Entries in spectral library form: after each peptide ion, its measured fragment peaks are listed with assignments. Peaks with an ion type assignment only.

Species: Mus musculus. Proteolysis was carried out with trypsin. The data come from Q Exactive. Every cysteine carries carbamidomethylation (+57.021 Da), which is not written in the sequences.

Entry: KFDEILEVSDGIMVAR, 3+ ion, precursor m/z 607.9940
1233.580, 163 = b(11)
974.509, 170 = b(8)
875.460, 146 = b(7)
848.429, 509 = y(8)
761.394, 432 = y(7)
746.420, 259 = b(6)
646.373, 999 = y(6)
589.347, 197 = y(5)
476.267, 779 = y(4)
345.226, 274 = y(3)
246.157, 192 = y(2)
175.119, 490 = y(1)
158.093, 156 = y(1)-NH3
Match confidence: good, 90%

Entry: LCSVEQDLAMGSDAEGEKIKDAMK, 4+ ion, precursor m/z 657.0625
1148.593, 128 = y(10)
1019.562, 246 = y(9)
840.902, 571 = y(16)^2+
833.496, 114 = y(7)
832.351, 732 = b(7)
805.383, 617 = y(15)^2+
739.863, 999 = y(14)^2+
667.834, 133 = y(12)^2+
610.322, 150 = y(11)^2+
592.312, 228 = y(5)
589.267, 219 = b(5)
464.218, 221 = y(4)
460.223, 145 = b(4)
442.214, 262 = b(4)-H2O
373.134, 136 = internal EQD
361.155, 144 = b(3)
355.125, 134 = internal EQD-H2O
349.190, 342 = y(3)
343.147, 138 = b(3)-H2O
278.154, 150 = y(2)
274.122, 217 = b(2)
258.109, 285 = internal AEG
240.098, 172 = internal AEG-H2O
Match confidence: firm, 99%

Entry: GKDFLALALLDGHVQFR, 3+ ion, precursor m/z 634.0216
1155.631, 367 = y(10)
1084.587, 304 = y(9)
971.504, 646 = y(8)
858.423, 999 = y(7)
745.418, 123 = b(7)
743.389, 777 = y(6)
670.380, 124 = y(12)^2+
578.321, 160 = y(10)^2+
549.319, 289 = y(4)
543.301, 160 = b(5)-H2O
486.258, 161 = y(8)^2+
450.252, 231 = y(3)
448.223, 125 = b(4)
447.226, 171 = internal DFLA
376.187, 146 = internal DFL
301.151, 424 = b(3)
298.213, 382 = internal LAL
283.141, 132 = b(3)-H2O
256.166, 286 = internal ALA
186.124, 393 = b(2)
175.119, 892 = y(1)
169.097, 149 = b(2)-NH3
Match confidence: firm, 99%